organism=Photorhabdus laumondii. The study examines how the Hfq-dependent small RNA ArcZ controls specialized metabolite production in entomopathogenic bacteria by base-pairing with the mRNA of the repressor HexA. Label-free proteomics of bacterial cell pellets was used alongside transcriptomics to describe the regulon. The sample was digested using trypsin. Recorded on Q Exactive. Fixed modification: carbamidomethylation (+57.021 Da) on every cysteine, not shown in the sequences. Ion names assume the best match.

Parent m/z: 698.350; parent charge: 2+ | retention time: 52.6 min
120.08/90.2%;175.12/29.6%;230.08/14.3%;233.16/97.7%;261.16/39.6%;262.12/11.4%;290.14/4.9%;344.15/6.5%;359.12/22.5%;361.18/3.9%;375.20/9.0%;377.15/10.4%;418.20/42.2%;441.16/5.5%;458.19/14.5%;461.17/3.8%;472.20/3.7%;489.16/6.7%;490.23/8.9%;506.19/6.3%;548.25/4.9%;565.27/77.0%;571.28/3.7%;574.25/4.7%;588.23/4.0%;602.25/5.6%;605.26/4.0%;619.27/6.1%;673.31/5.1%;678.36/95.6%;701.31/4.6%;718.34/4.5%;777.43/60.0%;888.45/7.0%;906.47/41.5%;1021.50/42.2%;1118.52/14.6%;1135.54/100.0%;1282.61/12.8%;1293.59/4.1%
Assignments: 175.12 y1+ +R; 290.14 y2+ +D; 361.18 y3+ +A; 418.20 y4+ +G; 565.27 y5+ +F; 678.36 y6+ +I; 777.43 y7+ +V; 906.47 y8+ +E; 1021.50 y9+ +D; 1135.54 y10+ +N; 1282.61 y11+ +F; 261.16 b2+ +LF; 375.20 b3+ +N; 490.23 b4+ +D; 619.27 b5+ +E; 718.34 b6+ +V; 548.25 y5-NH3+; 888.45 y8-H2O+; 1118.52 y10-NH3+; 602.25 b5-NH3+; 701.31 b6-NH3+; 233.16 a2+; 230.08 int ND; 262.12 int FN; 344.15 int DEV; 359.12 int NDE; 377.15 int FND; 458.19 int NDEV; 506.19 int FNDE; 120.08 immonium F
Best hit: LFNDEVIFGADR, 0.99
Mods: none
Chemical formula: C63H94N16O20
Calculated monoisotopic mass: 1394.6830 Da
Share of listed intensity explained: 95%
Protein: Glycosyltransferase (GPY51_00300, A0A6L9JIB6)
Location: 203-214
Precursor neutral mass: 1394.685 Da